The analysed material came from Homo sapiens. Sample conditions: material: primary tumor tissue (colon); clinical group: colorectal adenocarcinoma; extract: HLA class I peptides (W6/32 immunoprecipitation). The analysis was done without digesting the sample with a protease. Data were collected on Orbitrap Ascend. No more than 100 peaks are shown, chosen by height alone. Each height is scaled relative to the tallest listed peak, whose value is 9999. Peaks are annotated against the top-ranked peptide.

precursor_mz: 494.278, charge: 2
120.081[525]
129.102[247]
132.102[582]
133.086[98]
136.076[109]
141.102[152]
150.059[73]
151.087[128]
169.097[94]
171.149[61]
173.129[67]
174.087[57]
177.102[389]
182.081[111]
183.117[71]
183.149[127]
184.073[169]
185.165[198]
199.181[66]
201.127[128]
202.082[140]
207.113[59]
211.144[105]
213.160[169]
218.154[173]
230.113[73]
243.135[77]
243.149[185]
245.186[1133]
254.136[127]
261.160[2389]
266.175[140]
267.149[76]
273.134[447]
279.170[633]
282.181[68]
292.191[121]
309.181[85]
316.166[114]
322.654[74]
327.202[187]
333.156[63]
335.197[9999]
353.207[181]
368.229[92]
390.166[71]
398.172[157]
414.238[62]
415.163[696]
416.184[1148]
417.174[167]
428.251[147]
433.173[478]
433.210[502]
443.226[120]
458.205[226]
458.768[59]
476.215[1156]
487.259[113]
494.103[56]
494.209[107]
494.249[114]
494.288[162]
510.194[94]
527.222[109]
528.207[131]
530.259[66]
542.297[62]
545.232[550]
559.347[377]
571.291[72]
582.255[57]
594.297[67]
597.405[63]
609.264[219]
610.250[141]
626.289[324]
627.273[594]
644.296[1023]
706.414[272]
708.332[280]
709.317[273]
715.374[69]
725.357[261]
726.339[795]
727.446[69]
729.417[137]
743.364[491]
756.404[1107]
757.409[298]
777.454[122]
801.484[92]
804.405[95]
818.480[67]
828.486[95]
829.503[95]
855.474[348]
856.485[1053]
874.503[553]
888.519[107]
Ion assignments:
m/z 132.102: y1+
m/z 245.186: y2+
m/z 202.082: b2+
m/z 417.174: b4+
m/z 545.232: b5+
m/z 644.296: b6+
m/z 743.364: b7+
m/z 856.485: y8-NH3+
m/z 184.073: b2-H2O+
m/z 527.222: b5-H2O+
m/z 528.207: b5-NH3+
m/z 626.289: b6-H2O+
m/z 627.273: b6-NH3+
m/z 725.357: b7-H2O+
m/z 726.339: b7-NH3+
m/z 174.087: a2+
m/z 715.374: a7+
m/z 327.202: int. QVV
m/z 428.251: int. TQVV
m/z 443.226: int. NTQV
Likeliest peptide: NSNTQVVLL
Confidence in the match: 99%
Mods: none; Elemental formula: C42H74N12O15; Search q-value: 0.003; Measured neutral mass: 986.541 Da
Likely interfering peptide: LPAFPTKTL, charge 2, m/z 494.30; its peaks: b2+ 211.144, b3+ 282.181, y5+ 559.347, y6+ 706.414, y7+ 777.454, y8+ 874.503